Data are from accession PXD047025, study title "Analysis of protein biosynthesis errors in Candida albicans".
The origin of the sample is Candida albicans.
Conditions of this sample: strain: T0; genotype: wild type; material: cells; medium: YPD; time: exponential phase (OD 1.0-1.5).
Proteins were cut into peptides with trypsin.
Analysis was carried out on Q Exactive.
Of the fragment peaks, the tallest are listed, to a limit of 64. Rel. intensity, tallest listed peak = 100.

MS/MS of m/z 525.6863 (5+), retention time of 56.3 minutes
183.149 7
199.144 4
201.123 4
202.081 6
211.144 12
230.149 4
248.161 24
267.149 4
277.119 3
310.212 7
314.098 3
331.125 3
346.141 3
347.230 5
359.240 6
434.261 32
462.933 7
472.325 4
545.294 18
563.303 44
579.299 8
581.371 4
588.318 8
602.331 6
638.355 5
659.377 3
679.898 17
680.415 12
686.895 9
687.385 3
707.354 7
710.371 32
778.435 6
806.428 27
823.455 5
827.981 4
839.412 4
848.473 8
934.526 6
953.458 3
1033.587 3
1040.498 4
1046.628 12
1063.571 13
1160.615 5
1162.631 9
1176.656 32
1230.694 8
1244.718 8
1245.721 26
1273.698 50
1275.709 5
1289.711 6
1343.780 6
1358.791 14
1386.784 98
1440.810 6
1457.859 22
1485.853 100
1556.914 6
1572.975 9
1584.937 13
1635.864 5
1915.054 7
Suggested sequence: GHRVEQVKELPLVVSNEFESVTK, probability 0.99
Formula: C116H190N32O37 | Error: -0.7 ppm | Matched intensity: 74% | Cleavages seen: 17 of 22 | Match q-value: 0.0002 | Observed mass: 2623.395 Da | Residues the ladder does not order: G1-E5, T22-K23
Fragment annotation: 248.161 (y2); 347.230 (y3); 434.261 (y4); 563.303 (y5); 710.371 (y6); 839.412 (y7); 953.458 (y8); 1040.498 (y9); 579.299 (b5); 707.354 (b6); 806.428 (b7); 934.526 (b8); 1063.571 (b9); 1176.656 (b10); 1273.698 (b11); 1386.784 (b12); 462.933 (b12+++); 1485.853 (b13); 1584.937 (b14); 1915.054 (b17); 230.149 (y2-H2O); 545.294 (y5-H2O); 778.435 (a7); 1358.791 (a12); 1457.859 (a13); 183.149 (internal LP-CO); 199.144 (internal VV); 201.123 (internal VT); 202.081 (internal SN); 211.144 (internal LP); 277.119 (internal EF); 310.212 (internal PLV); 331.125 (internal SNE)